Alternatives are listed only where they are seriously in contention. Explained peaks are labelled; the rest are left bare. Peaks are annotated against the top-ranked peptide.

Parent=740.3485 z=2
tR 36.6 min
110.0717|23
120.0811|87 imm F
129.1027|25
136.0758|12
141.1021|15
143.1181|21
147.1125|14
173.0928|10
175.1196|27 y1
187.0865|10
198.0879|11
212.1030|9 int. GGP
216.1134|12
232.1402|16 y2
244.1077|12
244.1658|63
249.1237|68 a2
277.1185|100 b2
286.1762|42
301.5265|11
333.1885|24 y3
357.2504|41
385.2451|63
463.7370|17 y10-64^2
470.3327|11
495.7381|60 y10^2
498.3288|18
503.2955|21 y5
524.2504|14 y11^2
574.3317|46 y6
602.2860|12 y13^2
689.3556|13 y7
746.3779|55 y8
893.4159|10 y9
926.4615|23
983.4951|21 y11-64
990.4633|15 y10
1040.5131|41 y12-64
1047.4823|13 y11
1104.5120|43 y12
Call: FEVGGPM(+15.99)GDAGLTGR
How sure: 99%
Molecular formula: C62H98N18O22S; Precursor error: +0.0 ppm; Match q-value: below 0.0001; From protein: S-adenosylmethionine synthase (sam1, Q05H72); Residues: 248-262; Species: Streptomyces peucetius; Stretches of unproven order: F1-E2, G11-L12

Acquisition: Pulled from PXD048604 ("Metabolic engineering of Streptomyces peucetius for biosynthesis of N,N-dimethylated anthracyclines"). The biological material was derived from Streptomyces peucetius subsp. caesius. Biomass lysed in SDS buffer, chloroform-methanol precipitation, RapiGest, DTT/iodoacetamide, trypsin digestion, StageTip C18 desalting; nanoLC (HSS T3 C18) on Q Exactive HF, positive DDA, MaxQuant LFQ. The proteins underwent trypsin digestion. Recorded with HCD fragmentation (instrument: Q Exactive HF).